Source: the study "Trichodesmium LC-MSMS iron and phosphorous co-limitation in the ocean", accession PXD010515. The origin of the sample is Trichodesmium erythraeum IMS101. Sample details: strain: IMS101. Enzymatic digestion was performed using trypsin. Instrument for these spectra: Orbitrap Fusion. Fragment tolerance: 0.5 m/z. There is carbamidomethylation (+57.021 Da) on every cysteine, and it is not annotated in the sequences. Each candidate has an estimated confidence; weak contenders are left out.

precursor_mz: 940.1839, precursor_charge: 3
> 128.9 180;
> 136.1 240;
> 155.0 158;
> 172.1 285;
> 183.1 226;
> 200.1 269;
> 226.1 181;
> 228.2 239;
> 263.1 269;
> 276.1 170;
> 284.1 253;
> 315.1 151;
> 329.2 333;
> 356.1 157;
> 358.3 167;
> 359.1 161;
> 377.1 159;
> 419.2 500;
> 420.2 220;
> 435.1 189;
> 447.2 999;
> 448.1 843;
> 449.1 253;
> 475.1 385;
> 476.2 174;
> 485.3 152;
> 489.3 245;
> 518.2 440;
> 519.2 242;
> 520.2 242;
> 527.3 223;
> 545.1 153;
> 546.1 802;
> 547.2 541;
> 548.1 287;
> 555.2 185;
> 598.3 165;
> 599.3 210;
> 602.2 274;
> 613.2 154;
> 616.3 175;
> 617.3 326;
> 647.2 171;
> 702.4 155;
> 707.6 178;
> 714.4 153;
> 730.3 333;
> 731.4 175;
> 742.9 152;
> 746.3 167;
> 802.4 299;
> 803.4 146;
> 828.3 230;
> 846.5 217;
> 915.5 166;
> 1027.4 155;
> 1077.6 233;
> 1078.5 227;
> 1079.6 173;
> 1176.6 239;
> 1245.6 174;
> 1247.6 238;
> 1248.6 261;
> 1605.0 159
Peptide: QAEYAALVQAVADKIAVFQAEILQTK, 90%
Elemental formula: C128H208N32O39; Calculated monoisotopic mass: 2817.5276 Da; Precursor mass error: +0.8 ppm; Backbone bonds with an ion: 8 of 25; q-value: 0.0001; Source protein: Uncharacterized protein (Tery_0600, Q118N0); Order not fixed by the main ion series: Q1-A2, Y4-V8, Q9-I15, F18-A20, E21-I22, L23-K26
Identified fragments: 136.1 imm. Y; 172.1 a2; 183.1 b2-17; 200.1 b2; 329.2 b3; 358.3 y3-18; 475.1 b4-17; 489.3 y4; 545.1 b5-18; 546.1 b5-17; 616.3 b6-18; 617.3 b6-17; 714.4 y6-17; 730.3 b14^2 or b7-17; 731.4 y6; 802.4 y7 or y14^2; 828.3 b8-18; 846.5 b8; 1077.6 y9; 1176.6 y10; 1245.6 y23^2; 1247.6 y11